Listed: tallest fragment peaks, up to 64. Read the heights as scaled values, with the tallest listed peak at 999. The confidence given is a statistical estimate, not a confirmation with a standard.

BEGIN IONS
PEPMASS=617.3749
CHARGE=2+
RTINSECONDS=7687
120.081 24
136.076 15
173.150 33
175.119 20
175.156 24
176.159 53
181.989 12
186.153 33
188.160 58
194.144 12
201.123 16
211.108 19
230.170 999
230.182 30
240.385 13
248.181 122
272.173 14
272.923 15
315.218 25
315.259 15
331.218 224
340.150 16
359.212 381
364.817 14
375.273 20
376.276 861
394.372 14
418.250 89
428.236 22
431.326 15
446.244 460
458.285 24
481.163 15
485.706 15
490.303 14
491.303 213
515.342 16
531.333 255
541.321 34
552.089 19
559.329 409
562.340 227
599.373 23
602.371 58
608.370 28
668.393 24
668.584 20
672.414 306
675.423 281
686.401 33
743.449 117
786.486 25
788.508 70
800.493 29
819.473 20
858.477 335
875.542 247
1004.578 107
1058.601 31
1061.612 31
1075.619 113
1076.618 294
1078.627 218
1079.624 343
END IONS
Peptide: (tmt)-ESLIADK(tmt) (prob. 90%); else (tmt)-ESILADK(tmt) (prob. 5%)
Theoretical neutral mass: 1232.7382 Da
Error: -2.4 ppm
Explained intensity: 73%
Cleavages seen: 6 of 6
Neutral mass: 1232.735 Da
Residues the ladder does not order: none
Ions assigned, taking the likeliest candidate: 201.123 = int. SL; 230.170 = intact tag; 331.218 = a1; 359.212 = b1; 376.276 = y1; 418.250 = a2; 428.236 = b2-H2O; 446.244 = b2; 491.303 = y2; 531.333 = a3; 541.321 = b3-H2O; 559.329 = b3; 562.340 = y3; 608.370 = prec-H2O++; 672.414 = b4; 675.423 = y4; 743.449 = b5; 788.508 = y5; 858.477 = b6; 875.542 = y6

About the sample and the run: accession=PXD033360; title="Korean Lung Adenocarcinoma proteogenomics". Origin (species): Homo sapiens. The digesting enzyme was trypsin. Peptides were fragmented with HCD and the spectra were recorded on Q Exactive.